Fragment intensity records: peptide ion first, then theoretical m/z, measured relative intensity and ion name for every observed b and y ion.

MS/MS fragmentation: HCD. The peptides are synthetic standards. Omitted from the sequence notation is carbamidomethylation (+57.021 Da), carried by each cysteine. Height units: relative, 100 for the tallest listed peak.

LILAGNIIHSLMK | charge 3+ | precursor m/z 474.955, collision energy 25
[147.113:4.0] = y_1
[227.175:27.0] = b_2
[278.153:3.0] = y_2
[340.259:2.0] = b_3
[391.237:1.0] = y_3
[478.269:7.0] = y_4
[506.784:20.0] = y_9++
[542.303:34.0] = y_10++
[582.361:1.0] = b_6
[598.845:100.0] = y_11++
[615.328:9.0] = y_5
[655.387:8.0] = y_12++
[728.412:12.0] = y_6
[841.496:4.0] = y_7
[1012.561:7.0] = y_9
[1083.598:3.0] = y_10

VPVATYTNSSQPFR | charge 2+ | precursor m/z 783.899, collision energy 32
[175.119:8.0] = y_1
[197.128:98.0] = b_2
[296.197:23.0] = b_3
[322.187:2.0] = y_2
[367.234:23.0] = b_4
[419.240:32.0] = y_3
[468.282:7.0] = b_5
[547.299:6.0] = y_4
[631.345:3.0] = b_6
[634.331:12.0] = y_5
[721.363:16.0] = y_6
[734.365:28.0] = y_13++
[835.406:28.0] = y_7
[936.453:69.0] = y_8
[1099.517:64.0] = y_9
[1200.564:78.0] = y_10
[1271.601:100.0] = y_11
[1370.670:42.0] = y_12
[1467.723:7.0] = y_13

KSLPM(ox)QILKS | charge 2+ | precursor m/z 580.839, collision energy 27
[106.050:2.3] = y_1
[216.134:9.2] = b_2
[234.145:42.5] = y_2
[329.218:20.7] = b_3
[347.229:8.0] = y_3
[351.186:6.9] = b_6++
[407.728:4.6] = b_7++
[416.733:4.6] = y_7++
[460.313:2.3] = y_4
[464.270:2.3] = b_8++
[473.276:5.7] = y_8++
[573.307:3.4] = b_5
[588.372:3.4] = y_5
[701.365:12.6] = b_6
[735.407:2.3] = y_6
[814.449:36.8] = b_7
[832.460:57.5] = y_7
[927.533:100.0] = b_8
[945.544:14.9] = y_8
[1032.576:42.5] = y_9

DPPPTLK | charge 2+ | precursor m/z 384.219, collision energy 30
[147.113:9.0] = y_1
[213.087:12.0] = b_2
[260.197:6.0] = y_2
[278.179:12.0] = y_5++
[310.140:3.0] = b_3
[326.705:10.0] = y_6++
[361.245:4.0] = y_3
[458.297:29.0] = y_4
[555.350:100.0] = y_5

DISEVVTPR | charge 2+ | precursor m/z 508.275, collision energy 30
[175.119:9.0] = y_1
[229.118:28.0] = b_2
[272.172:10.0] = y_2
[316.150:12.0] = b_3
[373.219:18.0] = y_3
[445.193:7.0] = b_4
[472.288:44.0] = y_4
[544.261:3.0] = b_5
[571.356:44.0] = y_5
[700.399:19.0] = y_6
[787.431:100.0] = y_7

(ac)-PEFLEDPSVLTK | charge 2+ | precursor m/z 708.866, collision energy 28
[147.113:8.0] = y_1
[248.160:15.0] = y_2
[269.113:98.0] = b_2
[361.245:21.0] = y_3
[416.182:100.0] = b_3
[460.313:3.0] = y_4
[501.279:2.0] = y_9++
[529.266:29.0] = b_4
[547.345:2.0] = y_5
[574.814:3.0] = y_10++
[644.398:68.0] = y_6
[658.308:6.0] = b_5
[759.425:35.0] = y_7
[773.335:2.0] = b_6
[888.467:87.0] = y_8
[1001.551:50.0] = y_9
[1148.620:24.0] = y_10
[1277.662:7.0] = y_11

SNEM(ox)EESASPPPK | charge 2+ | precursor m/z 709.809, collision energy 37
[147.113:3.0] = y_1
[202.082:21.0] = b_2
[244.166:21.0] = y_2
[331.125:14.0] = b_3
[341.218:48.0] = y_3
[438.271:100.0] = y_4
[478.160:2.0] = b_4
[525.303:13.0] = y_5
[596.340:6.0] = y_6
[607.203:2.0] = b_5
[683.372:20.0] = y_7
[812.415:16.0] = y_8
[941.457:18.0] = y_9
[1088.493:5.0] = y_10

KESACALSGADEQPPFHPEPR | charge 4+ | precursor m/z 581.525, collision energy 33
[173.092:3.0] = b_3++
[175.119:29.0] = y_1
[249.637:2.0] = y_4++
[258.145:5.0] = b_2
[272.172:54.0] = y_2
[288.626:8.0] = b_5++
[318.167:3.0] = y_5++
[324.145:7.0] = b_6++
[326.171:3.0] = y_8+++
[391.701:1.0] = y_6++
[401.214:2.0] = y_3
[416.214:7.0] = b_4
[424.203:7.0] = b_8++
[440.227:13.0] = y_7++
[488.754:100.0] = y_8++
[498.267:39.0] = y_4
[552.783:3.0] = y_9++
[576.245:14.0] = b_5
[617.304:6.0] = y_10++
[635.326:14.0] = y_5
[647.282:52.0] = b_6
[674.818:10.0] = y_11++
[689.318:3.0] = y_19+++
[710.336:6.0] = y_12++
[738.847:11.0] = y_13++
[760.366:14.0] = b_7
[782.363:17.0] = y_14++
[847.398:3.0] = b_8
[879.447:16.0] = y_7
[904.419:4.0] = b_9
[976.500:34.0] = y_8
[1104.558:2.0] = y_9

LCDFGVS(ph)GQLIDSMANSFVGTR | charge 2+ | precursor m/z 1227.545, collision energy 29
[175.119:14.0] = y_1
[274.122:12.0] = b_2
[276.167:5.0] = y_2
[333.188:76.0] = y_3
[389.149:33.0] = b_3
[432.257:22.0] = y_4
[536.217:7.0] = b_4
[579.325:19.0] = y_5
[593.239:9.0] = b_5
[666.357:28.0] = y_6
[692.307:13.0] = b_6
[780.400:34.0] = y_7
[851.437:43.0] = y_8
[982.477:21.0] = y_9
[1069.510:46.0] = y_10
[1184.536:100.0] = y_11
[1297.620:49.0] = y_12
[1410.705:40.0] = y_13
[1595.785:9.0] = y_15

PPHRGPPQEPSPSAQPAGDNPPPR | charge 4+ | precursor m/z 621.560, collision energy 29
[175.119:1.0] = y_1
[233.642:9.0] = y_4++
[272.172:2.0] = y_2
[273.151:1.0] = b_5++
[290.664:2.0] = y_5++
[369.224:11.0] = y_3
[426.551:1.0] = b_12+++
[455.562:3.0] = b_13+++
[460.733:56.0] = y_9++
[466.277:41.0] = y_4
[479.241:4.0] = b_14+++
[488.273:1.0] = b_4
[498.754:7.0] = b_9++
[521.927:3.0] = b_15+++
[545.294:2.0] = b_5
[547.281:1.0] = b_10++
[554.278:2.0] = b_16+++
[580.320:15.0] = y_5
[590.797:31.0] = b_11++
[682.839:36.0] = b_13++
[695.347:6.0] = y_6
[718.357:47.0] = b_14++
[752.369:30.0] = y_7
[782.387:100.0] = b_15++
[823.406:11.0] = y_8
[866.432:4.0] = b_17++
[894.942:2.0] = b_18++
[920.458:64.0] = y_9
[952.456:5.0] = b_19++
[996.501:4.0] = b_9
[1009.477:5.0] = b_20++

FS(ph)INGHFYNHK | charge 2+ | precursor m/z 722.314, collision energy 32
[147.113:51.0] = y_1
[284.172:60.0] = y_2
[315.074:8.0] = b_2
[398.215:38.0] = y_3
[423.206:21.0] = y_6++
[451.717:11.0] = y_7++
[508.738:35.0] = y_8++
[561.278:61.0] = y_4
[565.281:20.0] = y_9++
[708.346:100.0] = y_5
[845.405:52.0] = y_6
[902.427:93.0] = y_7
[1016.470:90.0] = y_8

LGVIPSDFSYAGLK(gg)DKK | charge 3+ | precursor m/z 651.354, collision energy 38
[147.113:11.0] = y_1
[171.113:49.0] = b_2
[270.181:100.0] = b_3
[275.208:32.0] = y_2
[383.265:4.0] = b_4
[390.235:18.0] = y_3
[401.743:2.0] = y_6++
[437.261:2.0] = y_7++
[518.793:4.0] = y_8++
[562.309:6.0] = y_9++
[632.373:36.0] = y_4
[635.843:7.0] = y_10++
[693.357:7.0] = y_11++
[736.873:14.0] = y_12++
[745.457:14.0] = y_5
[785.399:43.0] = y_13++
[802.478:60.0] = y_6
[841.941:3.0] = y_14++
[873.515:59.0] = y_7
[891.475:2.0] = y_15++
[1036.579:31.0] = y_8
[1123.611:42.0] = y_9
[1270.679:16.0] = y_10
[1385.706:11.0] = y_11
[1472.738:15.0] = y_12
[1569.791:8.0] = y_13

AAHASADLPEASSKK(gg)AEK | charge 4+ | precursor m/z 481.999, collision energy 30
[147.113:4.0] = y_1
[276.155:2.0] = y_2
[280.140:7.0] = b_3
[312.640:5.0] = b_7++
[347.193:2.0] = y_3
[351.178:7.0] = b_4
[369.182:1.0] = b_8++
[396.879:49.0] = y_10+++
[402.732:1.0] = y_6++
[438.210:4.0] = b_5
[446.248:4.0] = y_7++
[481.767:16.0] = y_8++
[509.247:4.0] = b_6
[546.288:17.0] = y_9++
[589.330:3.0] = y_4
[594.815:100.0] = y_10++
[624.274:62.0] = b_7
[651.357:2.0] = y_11++
[708.870:2.0] = y_12++
[717.425:1.0] = y_5
[737.358:13.0] = b_8
[804.457:2.0] = y_6
[891.489:4.0] = y_7
[962.527:8.0] = y_8
[1091.569:2.0] = y_9

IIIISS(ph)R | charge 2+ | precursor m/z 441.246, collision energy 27
[175.119:7.0] = y_1
[227.175:90.0] = b_2
[328.162:4.0] = y_5++
[340.259:10.0] = b_3
[342.117:2.0] = y_2
[384.704:1.0] = y_6++
[429.149:8.0] = y_3
[542.233:30.0] = y_4
[655.317:100.0] = y_5
[768.402:13.0] = y_6